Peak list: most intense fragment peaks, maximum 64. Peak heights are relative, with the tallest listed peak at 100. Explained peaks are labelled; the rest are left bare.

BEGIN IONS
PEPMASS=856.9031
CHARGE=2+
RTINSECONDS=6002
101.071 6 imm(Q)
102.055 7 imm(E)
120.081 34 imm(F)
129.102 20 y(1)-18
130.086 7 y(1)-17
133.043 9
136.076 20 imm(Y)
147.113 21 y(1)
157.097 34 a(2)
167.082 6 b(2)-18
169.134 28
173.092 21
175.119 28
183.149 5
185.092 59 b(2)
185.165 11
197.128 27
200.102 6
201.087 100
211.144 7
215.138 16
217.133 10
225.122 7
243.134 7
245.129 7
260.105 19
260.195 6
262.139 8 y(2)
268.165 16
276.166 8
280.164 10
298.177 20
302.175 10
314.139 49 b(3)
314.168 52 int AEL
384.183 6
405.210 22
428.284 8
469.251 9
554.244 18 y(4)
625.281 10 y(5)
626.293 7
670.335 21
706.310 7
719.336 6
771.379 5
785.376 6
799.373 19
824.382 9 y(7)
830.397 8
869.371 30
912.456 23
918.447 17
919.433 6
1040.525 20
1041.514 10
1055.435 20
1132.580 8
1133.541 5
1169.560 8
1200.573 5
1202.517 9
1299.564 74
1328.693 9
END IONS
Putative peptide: (+42.01)-AAELSDFLAQAYEDK
How sure: 0.85
Modifications: acetylation on the N-terminus; Elemental formula: C76H113N17O28; Theoretical neutral mass: 1711.7941 Da; Intensity explained: 33%; Cleavages seen: 7 of 14; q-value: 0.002; Neutral mass: 1711.792 Da; Residues whose order the peaks leave open: A1-A2, L4-L8, A9-Q10, Y12-E13

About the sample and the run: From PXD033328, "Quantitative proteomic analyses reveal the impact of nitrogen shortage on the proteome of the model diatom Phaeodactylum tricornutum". Species: Phaeodactylum tricornutum. Experimental condition: strain: Pt1 CCMP2561; material: cells; time: 7 days. Cleaved with trypsin. Which instrument and fragmentation? Q Exactive HF and HCD.